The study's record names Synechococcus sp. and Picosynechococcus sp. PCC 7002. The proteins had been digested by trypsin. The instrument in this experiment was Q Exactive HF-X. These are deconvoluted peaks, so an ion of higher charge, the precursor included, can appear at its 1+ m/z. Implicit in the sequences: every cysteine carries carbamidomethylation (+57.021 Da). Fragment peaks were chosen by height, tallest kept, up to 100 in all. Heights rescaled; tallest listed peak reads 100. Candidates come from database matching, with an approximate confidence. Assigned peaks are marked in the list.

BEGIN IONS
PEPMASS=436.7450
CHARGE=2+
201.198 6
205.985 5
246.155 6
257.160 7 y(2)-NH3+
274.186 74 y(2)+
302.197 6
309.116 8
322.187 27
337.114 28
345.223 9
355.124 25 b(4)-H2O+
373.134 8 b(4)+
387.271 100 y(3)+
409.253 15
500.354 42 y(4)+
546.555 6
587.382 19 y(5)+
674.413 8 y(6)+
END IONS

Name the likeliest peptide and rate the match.
- (-17.03)-QSSSLIVR	almost certain, 99%

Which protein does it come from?
Large ribosomal subunit protein uL2 (rplB, B1XJT6, Picosynechococcus sp.), residues 265 to 272.

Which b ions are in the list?
b4.

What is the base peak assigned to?
Identity of m/z 387.271: y(3)+ - the last 3 residues (IVR), charge 1+.

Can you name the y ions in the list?
y2, y3, y4, y5 and y6.